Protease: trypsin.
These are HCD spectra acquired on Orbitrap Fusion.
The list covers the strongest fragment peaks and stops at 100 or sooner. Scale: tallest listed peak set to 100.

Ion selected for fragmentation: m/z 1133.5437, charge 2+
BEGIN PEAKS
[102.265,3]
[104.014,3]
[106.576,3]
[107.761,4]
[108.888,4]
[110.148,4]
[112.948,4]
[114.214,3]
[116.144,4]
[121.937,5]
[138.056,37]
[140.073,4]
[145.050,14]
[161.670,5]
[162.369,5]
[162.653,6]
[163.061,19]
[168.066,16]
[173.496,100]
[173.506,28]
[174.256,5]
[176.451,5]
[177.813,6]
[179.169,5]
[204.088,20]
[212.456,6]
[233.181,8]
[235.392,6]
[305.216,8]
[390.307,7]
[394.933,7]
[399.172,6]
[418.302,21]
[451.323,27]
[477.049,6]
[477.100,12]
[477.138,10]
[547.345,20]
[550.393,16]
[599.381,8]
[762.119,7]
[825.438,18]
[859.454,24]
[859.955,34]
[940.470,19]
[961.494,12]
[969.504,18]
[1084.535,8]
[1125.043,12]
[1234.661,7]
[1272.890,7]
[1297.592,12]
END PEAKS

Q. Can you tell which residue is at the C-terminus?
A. K = lysine.

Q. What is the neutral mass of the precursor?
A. Result 2265.073 Da; calc: (m/z − 1.00728) × 2.

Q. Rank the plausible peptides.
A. [TMTpro]-IEYDDQNDGSC[Carbamidomethyl]DVK[TMTpro] (prob. 0.98)

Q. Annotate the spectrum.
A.
305.216,intact tag
390.307,a1
418.302,b1
451.323,y1
547.345,b2
550.393,y2
825.438,b4
940.470,b5
969.504,y6
1084.535,y7
1125.043,precursor-NH3++
1297.592,b8

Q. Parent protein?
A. Filamin-B (Flnb, Q80X90), residues 594 to 607.